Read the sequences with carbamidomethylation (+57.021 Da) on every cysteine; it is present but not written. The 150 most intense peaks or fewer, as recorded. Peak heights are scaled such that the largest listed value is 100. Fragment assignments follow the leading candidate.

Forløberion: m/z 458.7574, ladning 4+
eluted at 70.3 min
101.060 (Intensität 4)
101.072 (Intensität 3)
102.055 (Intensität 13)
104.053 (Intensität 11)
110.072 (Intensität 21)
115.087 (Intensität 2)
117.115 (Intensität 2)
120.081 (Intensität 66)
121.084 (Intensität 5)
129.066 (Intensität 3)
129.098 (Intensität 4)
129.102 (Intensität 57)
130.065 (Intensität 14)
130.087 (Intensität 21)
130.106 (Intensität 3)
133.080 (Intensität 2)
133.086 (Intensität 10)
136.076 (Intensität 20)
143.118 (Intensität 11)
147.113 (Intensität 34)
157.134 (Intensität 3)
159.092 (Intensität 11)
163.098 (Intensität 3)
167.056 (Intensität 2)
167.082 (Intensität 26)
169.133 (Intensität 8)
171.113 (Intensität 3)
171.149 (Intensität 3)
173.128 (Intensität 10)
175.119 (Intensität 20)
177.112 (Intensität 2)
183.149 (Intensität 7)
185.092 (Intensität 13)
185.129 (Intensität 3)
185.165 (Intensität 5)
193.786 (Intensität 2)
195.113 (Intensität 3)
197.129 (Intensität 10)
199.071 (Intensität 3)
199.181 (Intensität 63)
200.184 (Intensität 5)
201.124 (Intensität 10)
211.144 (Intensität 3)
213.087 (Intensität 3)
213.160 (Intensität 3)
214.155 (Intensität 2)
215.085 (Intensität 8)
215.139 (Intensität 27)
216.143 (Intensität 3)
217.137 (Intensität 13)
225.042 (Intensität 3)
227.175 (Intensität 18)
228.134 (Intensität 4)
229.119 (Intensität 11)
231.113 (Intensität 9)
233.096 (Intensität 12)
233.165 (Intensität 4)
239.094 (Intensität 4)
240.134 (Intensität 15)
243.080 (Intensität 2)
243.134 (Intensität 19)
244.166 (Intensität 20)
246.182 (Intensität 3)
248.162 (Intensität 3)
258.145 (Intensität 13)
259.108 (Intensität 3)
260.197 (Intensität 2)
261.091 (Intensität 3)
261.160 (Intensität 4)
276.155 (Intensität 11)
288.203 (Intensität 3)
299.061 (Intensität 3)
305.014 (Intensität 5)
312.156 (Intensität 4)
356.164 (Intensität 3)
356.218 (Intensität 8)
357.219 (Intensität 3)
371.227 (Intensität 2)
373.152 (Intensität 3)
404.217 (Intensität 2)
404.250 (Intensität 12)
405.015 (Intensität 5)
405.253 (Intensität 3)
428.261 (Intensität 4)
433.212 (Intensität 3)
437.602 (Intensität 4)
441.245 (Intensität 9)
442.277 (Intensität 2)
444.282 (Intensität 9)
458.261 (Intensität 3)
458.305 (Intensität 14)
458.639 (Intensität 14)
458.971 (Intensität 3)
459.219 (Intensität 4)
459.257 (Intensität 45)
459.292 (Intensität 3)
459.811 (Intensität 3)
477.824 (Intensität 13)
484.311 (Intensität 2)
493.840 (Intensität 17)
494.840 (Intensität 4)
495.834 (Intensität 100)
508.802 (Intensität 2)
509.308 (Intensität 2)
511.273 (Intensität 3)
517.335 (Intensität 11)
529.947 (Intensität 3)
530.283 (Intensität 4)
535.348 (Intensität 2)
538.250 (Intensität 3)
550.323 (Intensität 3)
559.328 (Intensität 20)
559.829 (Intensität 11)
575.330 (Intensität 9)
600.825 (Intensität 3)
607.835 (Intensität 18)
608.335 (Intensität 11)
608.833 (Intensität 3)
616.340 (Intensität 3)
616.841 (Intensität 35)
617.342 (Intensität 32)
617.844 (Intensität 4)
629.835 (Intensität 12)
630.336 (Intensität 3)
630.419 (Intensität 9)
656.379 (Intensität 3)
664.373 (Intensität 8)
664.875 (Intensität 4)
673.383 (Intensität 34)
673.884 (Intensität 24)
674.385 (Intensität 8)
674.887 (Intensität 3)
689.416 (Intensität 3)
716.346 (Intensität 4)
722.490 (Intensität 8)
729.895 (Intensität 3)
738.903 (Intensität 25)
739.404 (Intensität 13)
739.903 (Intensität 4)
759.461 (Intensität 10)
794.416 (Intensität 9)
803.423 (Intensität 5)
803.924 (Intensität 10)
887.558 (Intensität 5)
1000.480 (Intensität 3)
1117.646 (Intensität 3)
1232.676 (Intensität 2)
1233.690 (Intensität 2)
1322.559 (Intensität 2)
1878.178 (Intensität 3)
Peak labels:
* 102.055 = immonium E
* 104.053 = immonium M
* 129.102 = y1-H2O
* 130.087 = y1-NH3
* 130.106 = y1-H2O M+1
* 147.113 = y1
* 199.181 = a2
* 200.184 = a2 M+1
* 227.175 = b2
* 258.145 = y2-H2O
* 276.155 = y2
* 356.218 = b3
* 357.219 = b3 M+1
* 371.227 = y6-H2O^2
* 404.250 = y3
* 405.253 = y3 M+1
* 444.282 = y7^2
* 484.311 = int. KELL
* 508.802 = y8^2
* 509.308 = y8^2 M+1
* 517.335 = y4
* 550.323 = y9-H2O^2
* 559.328 = y9^2
* 559.829 = y9^2 M+1
* 607.835 = y10-H2O^2
* 608.335 = y10-H2O^2 M+1
* 608.833 = y10-H2O^2 M+2
* 616.841 = y10^2
* 617.342 = y10^2 M+1
* 617.844 = y10^2 M+2
* 630.419 = y5
* 664.373 = y11-H2O^2
* 664.875 = y11-H2O^2 M+1
* 673.383 = y11^2
* 673.884 = y11^2 M+1
* 674.385 = y11^2 M+2
* 674.887 = y11^2 M+3
* 729.895 = y12-H2O^2
* 738.903 = y12^2
* 739.404 = y12^2 M+1
* 739.903 = y12^2 M+2
* 759.461 = y6
* 794.416 = y13-H2O^2
* 803.423 = y13^2
* 803.924 = y13^2 M+1
* 887.558 = y7
* 1117.646 = y9
* 1232.676 = y10
Assignment: LLEMLDTEKELLKEK - confident
Modified residues: none
Theoretical neutral mass: 1831.0013 Da
Error: -0.4 ppm
Explained intensity: 42%
Source protein: Coiled-coil domain-containing protein 91 (CCDC91, Q7Z6B0)
Position in protein: 258-272
Precursor neutral mass: 1831.000 Da

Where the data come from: Source species: Homo sapiens. The sample: material: kidney tissue; method: LC-MS/MS, Q Exactive HF. For digestion, trypsin was used. MS2 fragmentation method: HCD.